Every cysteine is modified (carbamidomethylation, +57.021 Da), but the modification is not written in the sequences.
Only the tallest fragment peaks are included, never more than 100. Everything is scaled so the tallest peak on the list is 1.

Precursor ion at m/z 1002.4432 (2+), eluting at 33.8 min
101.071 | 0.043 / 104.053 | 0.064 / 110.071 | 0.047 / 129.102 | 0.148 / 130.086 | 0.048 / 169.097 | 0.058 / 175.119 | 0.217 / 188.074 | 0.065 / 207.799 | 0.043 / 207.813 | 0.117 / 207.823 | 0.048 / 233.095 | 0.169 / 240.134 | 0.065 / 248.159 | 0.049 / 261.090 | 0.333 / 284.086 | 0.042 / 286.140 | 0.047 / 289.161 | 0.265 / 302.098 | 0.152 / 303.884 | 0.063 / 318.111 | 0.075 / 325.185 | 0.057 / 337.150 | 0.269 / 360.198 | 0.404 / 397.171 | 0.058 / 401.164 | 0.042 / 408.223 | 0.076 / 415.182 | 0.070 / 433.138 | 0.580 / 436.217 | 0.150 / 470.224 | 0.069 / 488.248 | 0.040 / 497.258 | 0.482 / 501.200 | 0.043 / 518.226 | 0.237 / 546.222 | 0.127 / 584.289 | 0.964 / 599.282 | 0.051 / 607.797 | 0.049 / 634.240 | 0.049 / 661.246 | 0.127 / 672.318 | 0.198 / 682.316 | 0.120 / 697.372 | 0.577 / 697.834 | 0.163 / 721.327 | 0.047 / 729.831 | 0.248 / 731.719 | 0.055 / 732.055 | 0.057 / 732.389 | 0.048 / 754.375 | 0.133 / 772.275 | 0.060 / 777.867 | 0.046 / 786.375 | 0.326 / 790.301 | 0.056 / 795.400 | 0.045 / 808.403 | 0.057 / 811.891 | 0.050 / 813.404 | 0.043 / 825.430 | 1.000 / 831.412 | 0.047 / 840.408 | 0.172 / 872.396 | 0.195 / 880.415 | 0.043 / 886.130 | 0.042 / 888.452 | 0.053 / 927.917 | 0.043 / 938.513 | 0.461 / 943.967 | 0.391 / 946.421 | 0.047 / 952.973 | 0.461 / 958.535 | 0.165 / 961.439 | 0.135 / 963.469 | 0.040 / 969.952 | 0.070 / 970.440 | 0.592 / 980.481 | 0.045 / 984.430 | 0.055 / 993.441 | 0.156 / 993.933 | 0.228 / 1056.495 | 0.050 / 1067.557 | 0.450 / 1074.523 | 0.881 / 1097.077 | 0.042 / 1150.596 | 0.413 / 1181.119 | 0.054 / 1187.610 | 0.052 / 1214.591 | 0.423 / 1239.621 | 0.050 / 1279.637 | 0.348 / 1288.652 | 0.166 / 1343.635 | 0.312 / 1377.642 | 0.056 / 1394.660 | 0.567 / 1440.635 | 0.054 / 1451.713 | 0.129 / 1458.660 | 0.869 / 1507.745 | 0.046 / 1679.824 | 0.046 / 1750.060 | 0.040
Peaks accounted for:
  175.12 y1 +R
  289.16 y2 +N
  360.20 y3 +A
  497.26 y4 +H
  584.29 y5 +S
  697.37 y6 +L
  825.43 y7 +Q
  938.51 y8 +I
  1067.56 y9 +E
  1214.59 y10 +M[Oxidation]
  607.80 y10++
  1343.64 y11 +E
  672.32 y11++
  1458.66 y12 +N[Deamidated]
  729.83 y12++
  786.38 y13++ +L
  872.40 y15++ +GD
  261.09 b2 +ME
  318.11 b3 +G
  433.14 b4 +D
  546.22 b5 +L
  661.25 b6 +N[Deamidated]
  808.40 y7-NH3
  1150.60 y10-CH4SO
  599.28 y10-NH3++
  1279.64 y11-CH4SO
  1394.66 y12-CH4SO
  697.83 y12-CH4SO++
  721.33 y12-NH3++
  1507.75 y13-CH4SO
  754.38 y13-CH4SO++
  777.87 y13-NH3++
  927.92 y16-H2O++
  772.28 b7-H2O
  233.10 a2
  518.23 a5
  970.44 precursor-CH4SO++
  993.44 precursor-H2O++
  993.93 precursor-NH3++
  284.09 EGD-H2O internal
  286.14 GDL internal
  302.10 EGD internal
  401.16 GDLN[Deamidated] internal
  415.18 EGDL internal
  101.07 immonium Q
  104.05 immonium M
  110.07 immonium H
Suggested sequence: MEGDLN[Deamidated]EM[Oxidation]EIQLSHANR
Reliability: secure, 99%
Modified residues: deamidation on N6 and oxidation on M8 | Monoisotopic mass: 2002.8724 Da | Precursor error: -0.3 ppm | Bond coverage: 15 of 16 | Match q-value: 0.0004 | Measured neutral mass: 2002.872 Da | Order not shown by the fragments: M1-E2

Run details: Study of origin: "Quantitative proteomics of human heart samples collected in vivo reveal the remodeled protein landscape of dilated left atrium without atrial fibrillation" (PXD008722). Derived from Homo sapiens. Sample details: material: right atrium biopsy; clinical group: mitral valve regurgitation; fraction: 4. Proteins were subjected to digestion with trypsin. For these measurements the instrument was Q Exactive and fragmentation was done by HCD.